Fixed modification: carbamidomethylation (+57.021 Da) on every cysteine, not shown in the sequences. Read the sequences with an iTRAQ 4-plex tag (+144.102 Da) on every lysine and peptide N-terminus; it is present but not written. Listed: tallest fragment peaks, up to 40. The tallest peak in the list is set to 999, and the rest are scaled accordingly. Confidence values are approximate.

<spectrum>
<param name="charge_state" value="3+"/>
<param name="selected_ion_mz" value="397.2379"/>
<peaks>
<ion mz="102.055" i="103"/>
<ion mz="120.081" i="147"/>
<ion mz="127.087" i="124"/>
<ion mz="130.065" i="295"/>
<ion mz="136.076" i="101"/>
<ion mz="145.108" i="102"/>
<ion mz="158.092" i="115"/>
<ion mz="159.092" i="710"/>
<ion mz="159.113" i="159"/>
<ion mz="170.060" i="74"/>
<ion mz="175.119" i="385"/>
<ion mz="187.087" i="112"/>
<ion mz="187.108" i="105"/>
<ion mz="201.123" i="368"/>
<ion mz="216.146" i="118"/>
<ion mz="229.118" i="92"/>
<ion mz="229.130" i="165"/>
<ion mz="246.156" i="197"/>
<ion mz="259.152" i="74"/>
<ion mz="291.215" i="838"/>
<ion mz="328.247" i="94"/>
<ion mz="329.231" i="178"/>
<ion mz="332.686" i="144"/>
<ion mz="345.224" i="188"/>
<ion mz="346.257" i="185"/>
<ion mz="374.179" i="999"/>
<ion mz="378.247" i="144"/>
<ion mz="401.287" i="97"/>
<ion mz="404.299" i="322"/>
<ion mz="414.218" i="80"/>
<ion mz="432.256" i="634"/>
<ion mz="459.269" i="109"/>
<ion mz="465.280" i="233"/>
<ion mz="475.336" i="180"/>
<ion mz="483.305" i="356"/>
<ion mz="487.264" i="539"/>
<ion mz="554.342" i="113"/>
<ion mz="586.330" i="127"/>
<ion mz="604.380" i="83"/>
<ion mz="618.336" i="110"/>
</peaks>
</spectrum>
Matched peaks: y1+ = 291.215 | y2+ = 404.299 | y3+ = 475.336 | y4+ = 604.380 | b1+ = 259.152 | b2+ = 374.179 | b3+ = 487.264 | b4+ = 586.330 | a3+ = 459.269 | imm E = 102.055 | tag ion = 145.108
Candidate: NDLVEALK
Est. probability: 99%
Close rivals: none found
Theoretical neutral mass: 1188.6958 Da
Explained intensity: 37%
Cleavages seen: 7 of 7

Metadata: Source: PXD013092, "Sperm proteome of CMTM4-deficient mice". Taxon: Mus musculus. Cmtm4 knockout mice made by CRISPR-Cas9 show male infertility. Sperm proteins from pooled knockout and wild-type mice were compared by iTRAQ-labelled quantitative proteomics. The sample: material: sperm; itraq mix: Cmtm4 knockout and wild type. The peptides come from proteins digested with trypsin. The data come from Q Exactive.